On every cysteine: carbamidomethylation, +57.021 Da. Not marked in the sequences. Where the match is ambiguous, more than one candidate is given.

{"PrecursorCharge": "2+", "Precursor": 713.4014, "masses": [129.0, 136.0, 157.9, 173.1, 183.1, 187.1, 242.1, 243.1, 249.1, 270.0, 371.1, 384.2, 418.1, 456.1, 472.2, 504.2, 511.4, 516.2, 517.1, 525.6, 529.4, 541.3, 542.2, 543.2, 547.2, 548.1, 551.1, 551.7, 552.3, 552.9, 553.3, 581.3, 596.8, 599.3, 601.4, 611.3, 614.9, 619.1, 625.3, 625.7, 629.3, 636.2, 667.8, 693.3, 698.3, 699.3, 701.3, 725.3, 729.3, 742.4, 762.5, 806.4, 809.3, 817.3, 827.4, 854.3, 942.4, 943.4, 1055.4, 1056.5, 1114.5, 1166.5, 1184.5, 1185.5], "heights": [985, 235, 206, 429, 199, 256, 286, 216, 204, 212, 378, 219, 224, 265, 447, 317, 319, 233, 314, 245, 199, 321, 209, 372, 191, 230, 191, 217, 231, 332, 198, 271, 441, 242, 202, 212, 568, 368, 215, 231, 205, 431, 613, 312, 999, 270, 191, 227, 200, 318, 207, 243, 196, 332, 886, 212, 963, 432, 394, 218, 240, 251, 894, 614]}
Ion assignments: 698.3 (y6+), 942.4 (y8+), 1184.5 (y10+), 827.4 (y7+), 1185.5 (y10+ M+1), 472.2 (y4+), 943.4 (y8+ M+1), 1055.4 (y9+), 371.1 (b3+), 242.1 (b2+), 581.3 (b5-H2O+), 699.3 (y6+ M+1), 456.1 (a4+), 1166.5 (y10-H2O+), 599.3 (b5+), 384.2 (y3-NH3+), 1056.5 (y9+ M+1), 157.9 (y1-NH3+), 601.4 (y5+), 809.3 (y7-H2O+)
Peptide: IKEIDEPEAILR
Chance of being right: 99%
Chemical formula: C63H108N16O21 | Share of listed intensity explained: 40% | Bonds covered: 7 of 11 | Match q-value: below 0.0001 | Observed mass: 1424.788 Da

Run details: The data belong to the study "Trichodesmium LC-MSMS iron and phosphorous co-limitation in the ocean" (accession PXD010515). Source species: Trichodesmium erythraeum IMS101. The sample: strain: IMS101. For digestion, trypsin was used. Acquired on Orbitrap Fusion. Fragment masses are of low resolution, good to about 0.5 m/z.